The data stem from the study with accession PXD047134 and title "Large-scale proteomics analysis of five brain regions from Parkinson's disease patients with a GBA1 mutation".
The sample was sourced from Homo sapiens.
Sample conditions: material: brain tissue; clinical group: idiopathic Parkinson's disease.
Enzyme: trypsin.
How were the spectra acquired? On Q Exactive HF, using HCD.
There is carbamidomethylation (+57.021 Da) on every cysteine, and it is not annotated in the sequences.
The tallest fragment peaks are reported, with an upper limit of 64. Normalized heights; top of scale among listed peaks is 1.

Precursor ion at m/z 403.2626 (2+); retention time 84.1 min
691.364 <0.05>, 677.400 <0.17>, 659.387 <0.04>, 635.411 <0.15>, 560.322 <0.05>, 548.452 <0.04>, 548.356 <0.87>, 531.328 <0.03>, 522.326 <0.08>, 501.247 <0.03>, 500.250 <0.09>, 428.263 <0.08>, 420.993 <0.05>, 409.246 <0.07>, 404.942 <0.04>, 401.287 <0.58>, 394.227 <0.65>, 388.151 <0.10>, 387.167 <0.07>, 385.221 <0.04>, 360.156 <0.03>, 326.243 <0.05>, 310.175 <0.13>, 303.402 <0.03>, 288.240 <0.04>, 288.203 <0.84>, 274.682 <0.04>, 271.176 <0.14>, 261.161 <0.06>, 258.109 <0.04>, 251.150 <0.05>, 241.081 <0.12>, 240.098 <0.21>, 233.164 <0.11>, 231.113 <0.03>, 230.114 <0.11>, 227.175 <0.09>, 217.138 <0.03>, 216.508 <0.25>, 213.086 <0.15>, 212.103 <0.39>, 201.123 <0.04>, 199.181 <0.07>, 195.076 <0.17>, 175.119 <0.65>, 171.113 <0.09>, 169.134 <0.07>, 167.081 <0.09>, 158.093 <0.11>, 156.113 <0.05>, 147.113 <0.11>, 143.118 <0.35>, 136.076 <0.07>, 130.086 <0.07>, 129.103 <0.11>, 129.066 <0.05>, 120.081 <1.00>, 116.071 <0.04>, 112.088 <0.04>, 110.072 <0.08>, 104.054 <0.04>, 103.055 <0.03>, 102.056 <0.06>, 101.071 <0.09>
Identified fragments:
y1 +K: 147.113
y2 +Y: 310.175
y3 +V: 409.246
y4 +L: 522.326
y5 +I: 635.411
b2 +AV: 171.113
y1-H2O: 129.103
y1-NH3: 130.086
a2: 143.118
Y immonium: 136.076
Ranking: {"AVILVYK": "90%"}
Modifications: none
Molecular formula: C40H68N8O9
Calculated mass: 804.5109 Da
Mass error: -0.3 ppm
Backbone bonds with an ion: 5 of 6